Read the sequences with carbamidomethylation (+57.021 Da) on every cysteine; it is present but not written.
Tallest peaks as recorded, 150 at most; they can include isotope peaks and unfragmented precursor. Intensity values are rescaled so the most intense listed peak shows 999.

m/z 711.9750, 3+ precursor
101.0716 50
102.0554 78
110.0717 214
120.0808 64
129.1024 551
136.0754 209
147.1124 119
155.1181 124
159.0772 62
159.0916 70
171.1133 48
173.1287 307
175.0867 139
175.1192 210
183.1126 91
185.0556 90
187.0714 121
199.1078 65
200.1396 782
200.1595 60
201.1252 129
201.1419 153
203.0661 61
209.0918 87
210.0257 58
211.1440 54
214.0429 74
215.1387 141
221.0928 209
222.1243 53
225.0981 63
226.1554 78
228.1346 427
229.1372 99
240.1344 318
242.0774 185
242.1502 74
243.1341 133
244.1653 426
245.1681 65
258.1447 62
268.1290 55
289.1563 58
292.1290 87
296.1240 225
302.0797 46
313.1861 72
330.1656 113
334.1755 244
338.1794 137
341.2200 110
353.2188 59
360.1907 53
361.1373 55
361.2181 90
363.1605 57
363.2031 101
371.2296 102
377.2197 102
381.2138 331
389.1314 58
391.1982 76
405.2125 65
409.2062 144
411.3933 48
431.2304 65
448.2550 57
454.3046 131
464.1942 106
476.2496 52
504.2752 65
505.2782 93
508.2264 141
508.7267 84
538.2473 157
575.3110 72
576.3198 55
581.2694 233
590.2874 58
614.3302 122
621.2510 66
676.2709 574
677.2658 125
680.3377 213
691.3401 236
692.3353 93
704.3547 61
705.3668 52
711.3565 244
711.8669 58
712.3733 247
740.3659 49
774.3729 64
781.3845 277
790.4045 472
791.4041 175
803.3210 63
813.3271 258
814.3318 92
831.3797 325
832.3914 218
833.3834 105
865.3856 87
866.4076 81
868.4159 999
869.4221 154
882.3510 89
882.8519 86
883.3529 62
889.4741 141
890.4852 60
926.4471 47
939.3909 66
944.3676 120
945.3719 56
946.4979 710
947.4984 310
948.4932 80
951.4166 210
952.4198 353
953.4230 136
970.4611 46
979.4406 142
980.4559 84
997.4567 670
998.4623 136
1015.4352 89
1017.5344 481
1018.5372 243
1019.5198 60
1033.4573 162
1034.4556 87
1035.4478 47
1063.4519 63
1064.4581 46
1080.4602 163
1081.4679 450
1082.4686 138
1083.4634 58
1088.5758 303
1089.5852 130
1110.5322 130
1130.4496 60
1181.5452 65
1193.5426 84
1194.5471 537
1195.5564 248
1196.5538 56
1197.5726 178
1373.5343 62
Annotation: y3 +RCE (464.1942); y5 +PD (676.2709); y6 +H (813.3271); y7 +M (944.3676); y8 +W (1130.4496); y10 +DQ (1373.5343); y12(2+) +TM (803.3210); y14(2+) +GT (882.3510); b2 +EK (258.1447); b3 +L (371.2296); y9-17(2+) (621.2510); b2-18 (240.1344); b3-18 (353.2188); a1 (102.0554); Q immonium (101.0716); H immonium (110.0717); W immonium (159.0916); y6 iso1 (814.3318); y14(2+) iso1 (882.8519); y14(2+) iso2 (883.3529); y7 iso1 (945.3719)
Call: EKLGTTMDQWMHPDRCE [fairly high]
Molecular formula: C88H136N26O30S3 | Calculated mass: 2132.9078 Da | Intensity explained: 11% | Cleavages seen: 9 of 16 | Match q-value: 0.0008 | Neutral mass: 2132.903 Da
Further peaks fit a co-eluting peptide: YGLAAGVVTNDVSR (2+, m/z 711.37): y1 (175.1192); b2 (221.0928); b3 (334.1755); y3 (361.2181); b4 (405.2125); b5 (476.2496); y5 (590.2874); y6 (691.3401); y7 (790.4045); y8 (889.4741); b10 (946.4979); y10 (1017.5344); y11 (1088.5758)

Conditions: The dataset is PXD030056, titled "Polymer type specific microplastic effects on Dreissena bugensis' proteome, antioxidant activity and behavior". The specimen is from Dreissena rostriformis bugensis. Experimental condition: material: digestive gland. Digested with trypsin. Mass spectrometer used: Q Exactive HF-X.